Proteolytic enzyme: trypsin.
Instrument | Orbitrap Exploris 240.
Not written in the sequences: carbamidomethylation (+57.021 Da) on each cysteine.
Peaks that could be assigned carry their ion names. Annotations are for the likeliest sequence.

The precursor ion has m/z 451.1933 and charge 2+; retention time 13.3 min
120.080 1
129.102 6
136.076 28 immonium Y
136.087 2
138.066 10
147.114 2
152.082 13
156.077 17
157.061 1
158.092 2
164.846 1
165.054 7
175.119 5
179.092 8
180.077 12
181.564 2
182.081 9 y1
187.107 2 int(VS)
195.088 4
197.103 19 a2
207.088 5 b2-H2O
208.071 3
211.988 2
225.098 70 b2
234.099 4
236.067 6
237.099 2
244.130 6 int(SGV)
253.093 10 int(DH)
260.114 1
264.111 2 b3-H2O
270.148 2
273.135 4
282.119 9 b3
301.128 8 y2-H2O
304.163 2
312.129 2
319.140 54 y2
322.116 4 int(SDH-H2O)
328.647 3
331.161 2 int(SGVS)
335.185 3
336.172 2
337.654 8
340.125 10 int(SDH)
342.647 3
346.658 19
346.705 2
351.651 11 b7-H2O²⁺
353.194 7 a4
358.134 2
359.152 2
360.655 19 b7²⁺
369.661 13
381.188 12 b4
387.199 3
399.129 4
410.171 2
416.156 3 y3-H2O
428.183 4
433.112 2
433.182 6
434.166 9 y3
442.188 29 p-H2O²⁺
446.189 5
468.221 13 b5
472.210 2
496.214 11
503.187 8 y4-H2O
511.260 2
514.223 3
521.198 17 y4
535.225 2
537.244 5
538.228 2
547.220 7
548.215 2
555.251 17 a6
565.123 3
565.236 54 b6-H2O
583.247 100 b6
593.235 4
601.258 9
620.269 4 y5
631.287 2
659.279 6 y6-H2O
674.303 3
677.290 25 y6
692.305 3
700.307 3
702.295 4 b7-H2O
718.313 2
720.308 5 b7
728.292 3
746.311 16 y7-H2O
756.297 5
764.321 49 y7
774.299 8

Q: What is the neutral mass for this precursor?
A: A neutral mass of 900.372 Da follows from (m/z − 1.00728) × 2.

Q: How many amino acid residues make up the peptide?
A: Residue count: 8.

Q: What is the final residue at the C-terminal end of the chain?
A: That is tyrosine (Y).

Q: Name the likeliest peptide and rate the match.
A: HSGVSDHY
Assignment confidence: 0.99
Close rivals: nothing close

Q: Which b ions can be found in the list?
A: b2, b3, b4, b5, b6 and b7.

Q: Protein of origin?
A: Propionyl CoA carboxylase beta subunit (lpg1827, Q5ZUH1, Legionella pneumophila), residues 241 to 248.

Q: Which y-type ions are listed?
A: y1, y2, y3, y4, y5, y6 and y7.

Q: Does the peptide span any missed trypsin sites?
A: Missed sites: 0.